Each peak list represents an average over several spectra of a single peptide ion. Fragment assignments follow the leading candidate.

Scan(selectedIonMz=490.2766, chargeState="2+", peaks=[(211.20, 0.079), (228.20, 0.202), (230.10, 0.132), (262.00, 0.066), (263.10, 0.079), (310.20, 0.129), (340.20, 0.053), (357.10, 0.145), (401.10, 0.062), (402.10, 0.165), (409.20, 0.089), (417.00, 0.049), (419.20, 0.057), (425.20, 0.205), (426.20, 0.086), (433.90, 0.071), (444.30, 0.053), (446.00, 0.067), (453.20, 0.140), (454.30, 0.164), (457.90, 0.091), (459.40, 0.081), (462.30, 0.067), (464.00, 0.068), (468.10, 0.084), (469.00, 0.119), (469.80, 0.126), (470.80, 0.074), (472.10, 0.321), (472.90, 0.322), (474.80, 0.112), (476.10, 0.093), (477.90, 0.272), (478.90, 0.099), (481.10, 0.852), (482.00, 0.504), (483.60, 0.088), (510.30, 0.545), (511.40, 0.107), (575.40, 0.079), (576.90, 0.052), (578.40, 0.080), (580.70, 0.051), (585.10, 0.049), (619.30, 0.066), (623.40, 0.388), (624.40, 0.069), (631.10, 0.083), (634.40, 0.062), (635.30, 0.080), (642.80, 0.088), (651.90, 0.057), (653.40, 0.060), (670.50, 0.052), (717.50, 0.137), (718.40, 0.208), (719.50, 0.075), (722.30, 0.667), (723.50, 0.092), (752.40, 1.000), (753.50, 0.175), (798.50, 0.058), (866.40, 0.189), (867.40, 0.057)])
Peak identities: [(310.20, "y2 +YK"), (409.20, "y3 +V"), (510.30, "y4 +T"), (623.40, "y5 +I"), (752.40, "y6 +E"), (866.40, "y7 +N"), (433.90, "y7++"), (228.20, "b2 +LN"), (357.10, "b3 +E"), (670.50, "b6 +ITV"), (211.20, "b2-NH3"), (340.20, "b3-NH3"), (453.20, "b4-NH3"), (653.40, "b6-NH3"), (481.10, "precursor-H2O++"), (511.40, "y4 M+1"), (624.40, "y5 M+1"), (753.50, "y6 M+1"), (867.40, "y7 M+1")]
Candidates: {"LNEITVYK": "99%"}
Modifications: none
Formula: C45H74N10O14
Calculated monoisotopic mass: 978.5386 Da
Explained intensity: 44%
Bonds covered: 6 of 7
Protein match: Protein cft1 (cft1, O74733)
Species: Schizosaccharomyces pombe
Order not fixed by the main ion series: Y7-K8

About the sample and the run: Sampled organism(s): Schizosaccharomyces pombe. Fragmentation | CID. Fragments were measured at unit resolution, so match them within 0.5 m/z.